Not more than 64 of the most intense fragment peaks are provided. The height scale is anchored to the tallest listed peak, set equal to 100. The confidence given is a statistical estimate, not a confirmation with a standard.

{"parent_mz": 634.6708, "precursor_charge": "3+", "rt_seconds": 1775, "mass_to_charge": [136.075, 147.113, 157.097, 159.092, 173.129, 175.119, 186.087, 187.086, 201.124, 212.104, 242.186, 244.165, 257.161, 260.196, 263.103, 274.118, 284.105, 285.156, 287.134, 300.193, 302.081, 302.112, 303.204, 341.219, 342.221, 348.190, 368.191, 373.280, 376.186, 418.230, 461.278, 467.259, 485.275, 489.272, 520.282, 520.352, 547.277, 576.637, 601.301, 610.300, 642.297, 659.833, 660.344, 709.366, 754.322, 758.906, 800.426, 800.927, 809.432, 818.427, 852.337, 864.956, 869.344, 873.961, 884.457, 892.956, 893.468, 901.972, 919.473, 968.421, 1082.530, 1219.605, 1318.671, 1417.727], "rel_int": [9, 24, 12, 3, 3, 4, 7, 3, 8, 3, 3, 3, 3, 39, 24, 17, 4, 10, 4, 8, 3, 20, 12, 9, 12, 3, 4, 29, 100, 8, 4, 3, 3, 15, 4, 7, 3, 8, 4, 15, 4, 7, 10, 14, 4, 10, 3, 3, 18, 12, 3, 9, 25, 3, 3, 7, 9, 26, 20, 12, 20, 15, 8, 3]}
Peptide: VGQTVVVHYTGTLEN[+0.9840]GVK (confidence 0.99)
Elemental formula: C84H136N22O28; Precursor mass error: +0.6 ppm; Bonds covered: 15 of 17; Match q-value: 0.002; Measured neutral mass: 1900.991 Da
Interpreted peaks:
136.075	immonium Y
147.113	y(1)
157.097	b(2)
173.129	int TV-CO
186.087	int GQ
201.124	int TV
257.161	a(3)
285.156	b(3)
287.134	int GQT
300.193	int TVV
303.204	y(3)
368.191	b(4)-H2O
418.230	y(4)
467.259	b(5)-H2O
485.275	b(5)
547.277	y(5)
601.301	y(11)-H2O²⁺
610.300	y(11)²⁺
659.833	y(12)²⁺
660.344	y(6)
709.366	y(13)²⁺
758.906	y(14)²⁺
800.426	y(8)-H2O
800.927	y(15)-NH3²⁺
809.432	y(15)²⁺
818.427	y(8)
864.956	y(16)-NH3²⁺
892.956	y(17)-H2O²⁺
893.468	y(17)-NH3²⁺
901.972	y(17)²⁺
919.473	y(9)
1082.530	y(10)
1219.605	y(11)
1318.671	y(12)
1417.727	y(13)

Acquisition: Conditions of this sample: material: salivary glands (mature females); extract: soluble protein, trypsin digest. Protein cleavage by trypsin. Run on Q Exactive Plus.